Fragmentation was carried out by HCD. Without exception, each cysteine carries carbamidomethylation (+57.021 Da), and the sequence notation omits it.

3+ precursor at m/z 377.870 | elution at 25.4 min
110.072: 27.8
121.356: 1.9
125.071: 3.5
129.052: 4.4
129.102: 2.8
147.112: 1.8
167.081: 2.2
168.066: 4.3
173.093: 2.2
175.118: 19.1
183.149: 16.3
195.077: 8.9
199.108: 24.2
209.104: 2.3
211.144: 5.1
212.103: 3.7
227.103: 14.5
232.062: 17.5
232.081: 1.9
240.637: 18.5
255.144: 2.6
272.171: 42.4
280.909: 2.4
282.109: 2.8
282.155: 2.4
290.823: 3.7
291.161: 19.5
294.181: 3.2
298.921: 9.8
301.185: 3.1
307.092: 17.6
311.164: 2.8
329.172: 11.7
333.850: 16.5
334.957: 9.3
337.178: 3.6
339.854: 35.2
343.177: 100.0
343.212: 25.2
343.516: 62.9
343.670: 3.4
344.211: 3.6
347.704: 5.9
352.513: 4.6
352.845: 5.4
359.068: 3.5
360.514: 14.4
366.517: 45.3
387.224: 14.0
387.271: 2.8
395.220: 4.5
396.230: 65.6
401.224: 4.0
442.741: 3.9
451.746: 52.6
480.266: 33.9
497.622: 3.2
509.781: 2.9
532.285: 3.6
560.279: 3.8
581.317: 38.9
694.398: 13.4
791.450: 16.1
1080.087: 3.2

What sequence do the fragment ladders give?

Neutral precursor mass: 1130.588 Da, from m/z 377.870 at charge 3+.

y series read C-terminus first; origin at water plus a proton (19.018):
y1 175.118: +156.100 = R
y2 272.171: +97.053 = P
y3 343.212: +71.041 = A
y4 480.266: +137.054 = H
y5 581.317: +101.051 = T
y6 694.398: +113.081 = L/I
y7 791.450: +97.052 = P
How far from the last y ion to MH+? 340.15 = a gap, left open

Putting the steps together: (340.15 Da)PLTHAPR. This is not a full sequence. L is written for L/I.

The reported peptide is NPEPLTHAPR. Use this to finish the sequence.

Gap 340.15 -> NPE (340.138)
The whole peptide comes to 1130.583 Da, against 1130.588 measured.

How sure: 0.99
Peak assignments: [(396.230, "y7²⁺"), (451.746, "y8-H2O²⁺"), (272.171, "y2"), (581.317, "y5"), (339.854, "y9³⁺"), (480.266, "y4"), (110.072, "immonium H"), (343.212, "y3"), (199.108, "internal PE-CO"), (291.161, "y5²⁺"), (175.118, "y1"), (240.637, "y4²⁺"), (183.149, "internal PL-CO"), (791.450, "y7"), (227.103, "internal PE"), (387.224, "y7-H2O²⁺"), (694.398, "y6"), (195.077, "b2-NH3"), (347.704, "y6²⁺"), (211.144, "internal PL"), (212.103, "b2"), (255.144, "y2-NH3"), (282.155, "y5-H2O²⁺"), (209.104, "internal HA")]